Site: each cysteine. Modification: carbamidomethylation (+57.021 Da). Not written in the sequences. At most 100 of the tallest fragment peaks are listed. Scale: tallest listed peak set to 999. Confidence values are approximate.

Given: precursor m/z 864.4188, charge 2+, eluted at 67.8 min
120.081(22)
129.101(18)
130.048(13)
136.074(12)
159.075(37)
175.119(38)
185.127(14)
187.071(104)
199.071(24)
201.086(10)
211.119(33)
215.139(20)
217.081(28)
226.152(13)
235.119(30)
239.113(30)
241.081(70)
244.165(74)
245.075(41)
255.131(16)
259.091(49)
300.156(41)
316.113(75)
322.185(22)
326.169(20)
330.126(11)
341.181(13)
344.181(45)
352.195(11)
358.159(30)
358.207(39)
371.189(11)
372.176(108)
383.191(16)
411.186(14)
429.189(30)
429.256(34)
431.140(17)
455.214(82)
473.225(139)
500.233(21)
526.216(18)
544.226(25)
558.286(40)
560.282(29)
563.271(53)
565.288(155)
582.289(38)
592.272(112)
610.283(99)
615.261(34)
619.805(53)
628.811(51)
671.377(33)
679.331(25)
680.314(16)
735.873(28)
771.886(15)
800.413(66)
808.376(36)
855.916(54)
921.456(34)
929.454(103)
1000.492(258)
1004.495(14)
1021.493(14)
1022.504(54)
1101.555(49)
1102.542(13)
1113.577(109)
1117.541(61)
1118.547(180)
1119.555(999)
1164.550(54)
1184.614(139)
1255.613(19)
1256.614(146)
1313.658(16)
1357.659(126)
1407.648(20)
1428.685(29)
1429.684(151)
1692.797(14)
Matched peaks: y1-H2O 129.101, a2 159.075, b2 187.071, y2-H2O 226.152, y2 244.165, b3 300.156, N[Deamidated]EA internal 316.113, AEE internal 330.126, y3-NH3 341.181, LN[Deamidated]E internal 358.159, y3 358.207, EEL internal 372.176, b5-H2O 526.216, b5 544.226, y5 558.286, b6 615.261, y6 671.377, y7 800.413, y8 929.454, y9 1000.492, y10 1113.577, y11 1184.614, y12 1313.658, y13 1428.685
Call: DALN[Deamidated]EALAEELEANPK
Probability correct: 99%
Could also be: none
Monoisotopic mass: 1726.8261 Da; Precursor mass error: -1.8 ppm; Explained intensity: 28%; Backbone bonds with an ion: 12 of 15; From protein: Pyruvate dehydrogenase E1 component subunit beta (SMACR_01215, A0A8S8ZN94); Measured neutral mass: 1726.823 Da

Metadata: In terms of species, the sample is from Sordaria macrospora. Experimental condition: strain: R19027 (wild type); genotype: wild type; genome: PRJNA391581; material: mycelium; time: 7 days; medium: BMM liquid medium; method: trypsin digestion, pH 8. Proteolysis: trypsin.